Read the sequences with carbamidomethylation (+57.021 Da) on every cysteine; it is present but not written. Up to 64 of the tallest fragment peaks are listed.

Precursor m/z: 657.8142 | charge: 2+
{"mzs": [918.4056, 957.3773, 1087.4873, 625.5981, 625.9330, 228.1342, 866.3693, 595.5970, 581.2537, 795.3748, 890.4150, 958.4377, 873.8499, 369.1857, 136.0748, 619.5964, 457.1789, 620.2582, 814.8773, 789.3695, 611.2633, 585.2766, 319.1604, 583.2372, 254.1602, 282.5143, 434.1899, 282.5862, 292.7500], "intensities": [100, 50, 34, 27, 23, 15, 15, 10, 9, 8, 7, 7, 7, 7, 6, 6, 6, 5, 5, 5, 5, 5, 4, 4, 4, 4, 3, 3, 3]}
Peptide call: VQEYTLFDGDK
Confidence: very strong
Modifications: none | Calculated mass: 1313.6139 Da | Cleavages seen: 6 of 10 | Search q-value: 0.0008 | Protein: Fructose-bisphosphatase (GSPATT00020120001, A0DTS1) | Organism: Paramecium tetraurelia | Observed mass: 1313.614 Da | Order taken from the database: V1-Q2, T5-L6, G9-K11
Fragment annotation: [(136.07, "imm Y"), (228.13, "b2"), (319.16, "y3"), (434.19, "y4"), (581.25, "y5"), (795.37, "y7"), (958.44, "y8"), (1087.49, "y9")]

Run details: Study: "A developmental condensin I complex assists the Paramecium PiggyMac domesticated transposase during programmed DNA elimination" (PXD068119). Sample: Paramecium tetraurelia. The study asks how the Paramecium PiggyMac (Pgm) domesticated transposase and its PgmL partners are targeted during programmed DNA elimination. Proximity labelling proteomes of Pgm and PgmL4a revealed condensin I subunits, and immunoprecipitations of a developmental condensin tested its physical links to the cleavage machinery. Enzyme: trypsin. Source instrument: timsTOF Pro 2.